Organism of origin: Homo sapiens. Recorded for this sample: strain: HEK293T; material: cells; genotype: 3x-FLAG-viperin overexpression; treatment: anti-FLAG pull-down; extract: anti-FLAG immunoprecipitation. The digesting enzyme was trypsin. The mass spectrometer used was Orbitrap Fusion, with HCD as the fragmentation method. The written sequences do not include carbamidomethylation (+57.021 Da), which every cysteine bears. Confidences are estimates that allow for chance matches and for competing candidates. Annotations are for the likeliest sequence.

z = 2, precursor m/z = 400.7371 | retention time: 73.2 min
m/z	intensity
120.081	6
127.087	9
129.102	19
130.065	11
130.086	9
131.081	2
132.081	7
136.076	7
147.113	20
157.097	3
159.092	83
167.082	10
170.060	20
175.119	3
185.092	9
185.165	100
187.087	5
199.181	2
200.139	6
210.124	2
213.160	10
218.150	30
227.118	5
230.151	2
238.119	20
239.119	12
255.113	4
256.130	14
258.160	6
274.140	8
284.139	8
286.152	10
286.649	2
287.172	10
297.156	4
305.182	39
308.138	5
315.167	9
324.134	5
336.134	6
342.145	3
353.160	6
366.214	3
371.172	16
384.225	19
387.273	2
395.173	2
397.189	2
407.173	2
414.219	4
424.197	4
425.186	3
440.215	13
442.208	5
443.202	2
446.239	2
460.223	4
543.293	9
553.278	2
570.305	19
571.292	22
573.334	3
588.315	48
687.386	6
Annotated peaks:
147.113	y1+
218.150	y2+
305.182	y3+
588.315	y5+
687.386	y6+
213.160	b2+
129.102	y1-H2O+
130.086	y1-NH3+
200.139	y2-H2O+
287.172	y3-H2O+
384.225	y4-H2O+
570.305	y5-H2O+
571.292	y5-NH3+
185.165	a2+
157.097	internal PS-CO
167.082	internal PS-H2O
185.092	internal PS
238.119	internal PSA-H2O
256.130	internal PSA
284.139	internal WP
353.160	internal WPS-H2O
371.172	internal WPS
442.208	internal WPSA
159.092	imm. W
Interpretation: LVWPSAK
ID confidence: 90%
Calculated mass: 799.4592 Da | Mass error: +0.5 ppm | Matched intensity: 72% | Bonds covered: 5 of 6 | Residues whose order the peaks leave open: W3-P4